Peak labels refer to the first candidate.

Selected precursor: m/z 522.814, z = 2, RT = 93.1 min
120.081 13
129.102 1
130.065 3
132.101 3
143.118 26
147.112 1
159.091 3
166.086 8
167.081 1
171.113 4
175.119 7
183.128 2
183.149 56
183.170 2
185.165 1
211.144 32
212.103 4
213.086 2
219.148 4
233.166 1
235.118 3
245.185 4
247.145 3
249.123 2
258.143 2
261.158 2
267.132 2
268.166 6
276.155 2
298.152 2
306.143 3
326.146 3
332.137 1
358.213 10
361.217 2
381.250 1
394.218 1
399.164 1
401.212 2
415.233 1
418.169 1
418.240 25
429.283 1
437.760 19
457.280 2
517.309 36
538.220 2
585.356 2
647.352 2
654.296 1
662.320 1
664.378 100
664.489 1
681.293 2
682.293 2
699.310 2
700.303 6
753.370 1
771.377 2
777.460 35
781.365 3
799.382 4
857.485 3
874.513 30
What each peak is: 175.119 -> y(1) +R; 361.217 -> y(3) +SV; 418.240 -> y(4) +G; 517.309 -> y(5) +V; 664.378 -> y(6) +F; 777.460 -> y(7) +L; 874.513 -> y(8) +P; 437.760 -> y(8)(2+); 171.113 -> b(2) +GL; 268.166 -> b(3) +P; 381.250 -> b(4) +L; 401.212 -> y(4)-17; 647.352 -> y(6)-17; 857.485 -> y(8)-17; 143.118 -> a(2); 183.149 -> internal LP-28; 211.144 -> internal LP; 219.148 -> internal FV-28; 233.166 -> internal LF-28; 247.145 -> internal FV; 261.158 -> internal LF; 358.213 -> internal PLF; 457.280 -> internal PLFV; 120.081 -> immonium F
Suggested sequence: GLPLFVGSVR (99%)
Modifications: none
Chemical formula: C49H81N13O12
Monoisotopic mass: 1043.6128 Da
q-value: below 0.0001

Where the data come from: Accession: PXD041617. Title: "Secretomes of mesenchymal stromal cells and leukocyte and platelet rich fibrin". organism=Homo sapiens. Experimental condition: material: L-PRF conditioned medium; extract: conditioned medium, 3 kDa ultrafiltration. The proteins had been digested by trypsin. The instrument in this experiment was LTQ Orbitrap Elite; ions were fragmented by HCD.